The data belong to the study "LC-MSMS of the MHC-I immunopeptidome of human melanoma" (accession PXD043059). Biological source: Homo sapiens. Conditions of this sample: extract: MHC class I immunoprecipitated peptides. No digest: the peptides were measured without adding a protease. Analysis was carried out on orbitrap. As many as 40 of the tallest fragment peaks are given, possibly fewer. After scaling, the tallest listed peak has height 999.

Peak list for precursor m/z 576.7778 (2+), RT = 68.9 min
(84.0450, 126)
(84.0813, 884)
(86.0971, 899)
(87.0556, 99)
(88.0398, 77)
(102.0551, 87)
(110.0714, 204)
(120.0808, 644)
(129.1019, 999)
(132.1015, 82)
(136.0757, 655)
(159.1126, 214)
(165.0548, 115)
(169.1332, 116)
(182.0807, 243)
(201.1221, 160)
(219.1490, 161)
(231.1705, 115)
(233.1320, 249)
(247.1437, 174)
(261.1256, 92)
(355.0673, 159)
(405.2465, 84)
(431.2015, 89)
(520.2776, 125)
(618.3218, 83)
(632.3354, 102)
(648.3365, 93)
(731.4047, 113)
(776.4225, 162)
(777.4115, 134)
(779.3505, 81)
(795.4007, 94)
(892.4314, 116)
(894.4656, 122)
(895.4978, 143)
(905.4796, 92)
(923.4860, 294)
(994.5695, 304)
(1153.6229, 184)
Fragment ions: Imm-Q-17 (84.05), Imm-L/I (86.10), Imm-H (110.07), Imm-F (120.08), Imm-Y (136.08), a2 (233.13), b2 (261.13), y3 (431.20), y6 (779.35), y7 (892.43)
ID: M[+15.9949]LLGQYHQF, 0.90
Modifications: oxidation on M1
Calculated monoisotopic mass: 1151.5434 Da
Precursor mass error: -2.0 ppm
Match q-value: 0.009
Source protein: Microtubule-actin cross-linking factor 1, isoforms 1/2/3/4/5 (MACF1, Q9UPN3)
Organism: Homo sapiens
Neutral mass: 1151.541 Da
Order not fixed by the main ion series: M1-L2, G4-Y6, H7-F9